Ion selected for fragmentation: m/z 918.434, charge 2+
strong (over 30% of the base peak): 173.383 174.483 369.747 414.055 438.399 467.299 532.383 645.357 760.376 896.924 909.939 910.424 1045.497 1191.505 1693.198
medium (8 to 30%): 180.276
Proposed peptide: TTDSTERPSTDEEVLR (toss-up)
Neutral mass: 1834.853 Da
Ion assignments: 760.376 (y(6)), 1191.505 (b(11)), 645.357 (y(5)), 909.939 (precursor-NH3²⁺), 1045.497 (y(9))

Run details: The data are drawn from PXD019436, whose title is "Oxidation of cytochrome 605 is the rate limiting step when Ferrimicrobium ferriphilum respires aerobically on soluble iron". This sample is of Ferrimicrobium acidiphilum DSM 19497 origin. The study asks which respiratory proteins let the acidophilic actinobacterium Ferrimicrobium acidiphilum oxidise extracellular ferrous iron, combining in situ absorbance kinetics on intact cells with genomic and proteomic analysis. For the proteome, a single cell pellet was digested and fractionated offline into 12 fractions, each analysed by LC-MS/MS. Experimental condition: strain: DSM 19497; material: cells. Protein digestion was performed with trypsin. Run on Orbitrap Fusion, fragmented with HCD.